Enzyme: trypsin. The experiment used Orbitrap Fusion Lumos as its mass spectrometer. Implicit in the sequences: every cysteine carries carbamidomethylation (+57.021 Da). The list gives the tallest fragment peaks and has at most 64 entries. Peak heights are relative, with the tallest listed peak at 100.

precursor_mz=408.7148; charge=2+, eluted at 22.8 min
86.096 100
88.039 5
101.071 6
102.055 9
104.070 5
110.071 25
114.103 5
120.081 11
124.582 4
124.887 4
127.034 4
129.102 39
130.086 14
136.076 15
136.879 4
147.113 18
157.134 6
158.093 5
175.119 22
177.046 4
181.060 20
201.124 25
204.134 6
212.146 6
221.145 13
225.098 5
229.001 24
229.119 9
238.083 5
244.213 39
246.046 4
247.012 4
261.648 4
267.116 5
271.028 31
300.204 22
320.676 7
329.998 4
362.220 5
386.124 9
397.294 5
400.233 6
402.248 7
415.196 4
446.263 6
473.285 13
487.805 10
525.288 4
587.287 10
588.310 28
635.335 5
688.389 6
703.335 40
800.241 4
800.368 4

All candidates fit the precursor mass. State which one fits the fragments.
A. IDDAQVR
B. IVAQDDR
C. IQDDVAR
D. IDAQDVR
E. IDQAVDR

IDDAQVR, listed as A. A count of matched b and y ions gives 6 for A, 3 for B, 2 for C, 4 for D and 4 for E.

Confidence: near certain
Fragment ions: 86.096: L/I immonium | 88.039: D immonium | 101.071: Q immonium | 158.093: y(1)-NH3 | 175.119: y(1) | 201.124: a(2) | 229.119: b(2) | 402.248: y(3) | 473.285: y(4) | 588.310: y(5) | 703.335: y(6)